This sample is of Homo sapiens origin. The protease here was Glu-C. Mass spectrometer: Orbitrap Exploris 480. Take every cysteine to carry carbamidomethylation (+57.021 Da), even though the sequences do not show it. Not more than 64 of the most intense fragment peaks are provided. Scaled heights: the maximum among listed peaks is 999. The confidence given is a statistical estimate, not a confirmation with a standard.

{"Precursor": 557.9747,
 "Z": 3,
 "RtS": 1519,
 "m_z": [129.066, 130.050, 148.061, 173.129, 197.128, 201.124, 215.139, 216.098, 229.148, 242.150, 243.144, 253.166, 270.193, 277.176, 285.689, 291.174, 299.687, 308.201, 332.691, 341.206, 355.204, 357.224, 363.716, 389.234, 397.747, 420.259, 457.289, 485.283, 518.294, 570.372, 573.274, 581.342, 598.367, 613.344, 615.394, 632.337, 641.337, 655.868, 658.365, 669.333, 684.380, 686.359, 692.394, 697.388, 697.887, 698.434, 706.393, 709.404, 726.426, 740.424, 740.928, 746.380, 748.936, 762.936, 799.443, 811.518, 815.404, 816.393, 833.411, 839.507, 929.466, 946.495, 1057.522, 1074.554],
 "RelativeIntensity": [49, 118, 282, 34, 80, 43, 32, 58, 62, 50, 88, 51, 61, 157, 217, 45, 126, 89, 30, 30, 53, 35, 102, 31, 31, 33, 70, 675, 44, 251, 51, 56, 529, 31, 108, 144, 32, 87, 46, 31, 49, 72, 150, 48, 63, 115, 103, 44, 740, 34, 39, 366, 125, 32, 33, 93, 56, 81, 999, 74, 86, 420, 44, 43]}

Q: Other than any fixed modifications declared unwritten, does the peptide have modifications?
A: No reportable modification.

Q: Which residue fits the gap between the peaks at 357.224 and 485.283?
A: gap=128.059; residue=glutamine (Q); residue mass=128.059

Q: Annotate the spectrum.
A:
y1 +E	148.061
y4 +RTL	518.294
y5 +N	632.337
y6 +N	746.380
y7 +S	833.411
y8 +I	946.495
y9 +Q	1074.554
b2 +LR	270.193
b3 +S	357.224
b4 +Q	485.283
b4++	243.144
b5 +L	598.367
b5++	299.687
b6 +Q	726.426
b6++	363.716
b7 +I	839.507
b7++	420.259
b11++	655.868
b12++ +T	706.393
b13++ +L	762.936
y1-H2O	130.050
y7-H2O	815.404
y7-NH3	816.393
y8-NH3	929.466
y9-NH3	1057.522
b2-NH3	253.166
b5-NH3	581.342
b5-NH3++	291.174
b6-NH3	709.404
b6-NH3++	355.204
b12-H2O++	697.388
a4	457.289
a5	570.372
a6	698.434
a7	811.518
int(IS-CO)	173.129
int(TL-H2O)	197.128
int(IS)	201.124
int(TL)	215.139
int(SQ)	216.098
int(QL)	242.150
b12-H2O++ isotope	697.887

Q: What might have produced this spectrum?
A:
#1 LRSQLQISNNRTLE [99%]

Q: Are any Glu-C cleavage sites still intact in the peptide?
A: The peptide contains none.